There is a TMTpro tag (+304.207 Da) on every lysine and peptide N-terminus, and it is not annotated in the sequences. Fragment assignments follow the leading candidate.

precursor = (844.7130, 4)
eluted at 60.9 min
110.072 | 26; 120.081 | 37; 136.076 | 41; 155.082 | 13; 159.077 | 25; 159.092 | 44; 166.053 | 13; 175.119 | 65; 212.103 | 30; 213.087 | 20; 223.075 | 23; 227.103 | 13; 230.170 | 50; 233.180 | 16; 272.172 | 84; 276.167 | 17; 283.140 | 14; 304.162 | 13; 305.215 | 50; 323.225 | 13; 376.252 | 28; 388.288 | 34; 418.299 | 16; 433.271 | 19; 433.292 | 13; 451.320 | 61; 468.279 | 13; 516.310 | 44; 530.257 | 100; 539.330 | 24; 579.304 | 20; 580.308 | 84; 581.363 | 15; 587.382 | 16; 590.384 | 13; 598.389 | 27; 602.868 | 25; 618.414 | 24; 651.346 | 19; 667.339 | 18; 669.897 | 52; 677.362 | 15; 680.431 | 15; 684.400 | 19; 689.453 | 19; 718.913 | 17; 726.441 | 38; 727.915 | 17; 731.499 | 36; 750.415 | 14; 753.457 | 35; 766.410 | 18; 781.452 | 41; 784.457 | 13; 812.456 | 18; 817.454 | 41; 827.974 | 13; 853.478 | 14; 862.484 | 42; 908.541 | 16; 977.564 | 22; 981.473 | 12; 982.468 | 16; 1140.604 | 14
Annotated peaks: 451.32 y1 +K, 598.39 y2 +F, 726.44 y3 +Q, 1140.60 y7, 433.29 b2++ +KQ, 602.87 b6++, 684.40 b7++ +Y, 727.92 b8++ +S, 784.46 b9++ +L, 827.97 b10++ +S, 977.56 b13++ +SVL, 581.36 y2-NH3, 718.91 b8-H2O++, 862.48 b11-H2O++, 283.14 internal-PNA, 120.08 immonium F, 136.08 immonium Y, 305.22 whole tag
Match: KQPAGNYSLSSVLPNAPDMAQFK
Confidence in the match: 0.98
Modified residues: only the fixed ones | Elemental formula: C133[13C]21H246N32[15N]6O43S | Calculated monoisotopic mass: 3374.8478 Da | Error: -7.4 ppm | Backbone bonds with an ion: 11 of 22 | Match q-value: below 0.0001 | Source protein: ADP-ribosylation factor GTPase-activating protein 3 (ARFGAP3, Q9NP61) | Residues: 467-489 | Protein's organism: Homo sapiens | Order not shown by the fragments: K1-Q2, P3-N6, S11-L13, P14-A16, P17-A20

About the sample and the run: Species: Homo sapiens. Recorded for this sample: strain: LNCaP; material: nuclear lysate. Digestion: trypsin. The mass spectrometer used was Orbitrap Exploris 480, with HCD as the fragmentation method.